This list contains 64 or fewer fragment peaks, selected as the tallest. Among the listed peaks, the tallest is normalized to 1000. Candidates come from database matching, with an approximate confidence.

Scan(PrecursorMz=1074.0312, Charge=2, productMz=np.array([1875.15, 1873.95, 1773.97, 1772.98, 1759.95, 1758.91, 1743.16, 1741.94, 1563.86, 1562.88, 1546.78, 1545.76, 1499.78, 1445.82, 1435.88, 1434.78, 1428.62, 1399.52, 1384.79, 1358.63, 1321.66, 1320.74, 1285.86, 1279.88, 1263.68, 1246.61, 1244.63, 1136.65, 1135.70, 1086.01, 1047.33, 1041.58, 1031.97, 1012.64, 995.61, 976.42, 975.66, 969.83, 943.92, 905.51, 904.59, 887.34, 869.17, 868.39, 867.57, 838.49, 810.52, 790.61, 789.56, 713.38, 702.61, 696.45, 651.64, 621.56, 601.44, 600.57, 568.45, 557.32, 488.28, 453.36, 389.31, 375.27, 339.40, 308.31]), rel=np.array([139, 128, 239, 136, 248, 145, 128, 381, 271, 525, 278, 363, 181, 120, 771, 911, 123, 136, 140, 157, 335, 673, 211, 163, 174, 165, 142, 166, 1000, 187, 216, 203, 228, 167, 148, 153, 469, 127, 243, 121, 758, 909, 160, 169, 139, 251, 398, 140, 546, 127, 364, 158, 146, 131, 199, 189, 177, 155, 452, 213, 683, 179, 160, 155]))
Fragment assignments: y3 +DVR = 389.31 | y5 +LV = 601.44 | y6 +T = 702.61 | y7 +S = 789.56 | y8 +D = 904.59 | y9 +A = 975.66 | y10 +C(+57.02) = 1135.70 | y11 +Q = 1263.68 | y12 +G = 1320.74 | y13 +N = 1434.78 | y14 +Q = 1562.88 | y15(2+) +I = 838.49 | y16 +P = 1772.98 | y16(2+) = 887.34 | b3 +FIN = 375.27 | b6 +PIQ = 713.38 | b9 +NGQ = 1012.64 | b12 +C(+57.02)AD = 1358.63 | b13 +S = 1445.82 | b16 +TLV = 1758.91 | b17 +D = 1873.95 | y11-17 = 1246.61 | y14-17 = 1545.76 | b5-17 = 568.45 | b6-17 = 696.45 | b7-17 = 810.52 | b8-17 = 867.57 | b9-17 = 995.61 | b16-17 = 1741.94 | y4 or y9(2+) = 488.28 | y7 iso1 = 790.61 | y8 iso1 = 905.51 | y10 iso1 = 1136.65 | y12 iso1 = 1321.66 | y13 iso1 = 1435.88 | y14 iso1 = 1563.86 | b17 iso1 = 1875.15
ID: FINPIQNGQC(+57.02)ADSTLVDVR
Est. probability: 99%
PTMs: carbamidomethylation on C10 | Calculated mass: 2146.0477 Da | Precursor mass error: +0.1 ppm | Matched intensity: 73% | Backbone bonds with an ion: 14 of 18 | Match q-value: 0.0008 | Order taken from the database: F1-N3, L15-V16, V18-R19

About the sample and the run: Sample species: Gallus gallus. The protease used was trypsin. Recorded on LTQ Orbitrap Velos. Fragment tolerance: 0.5 m/z.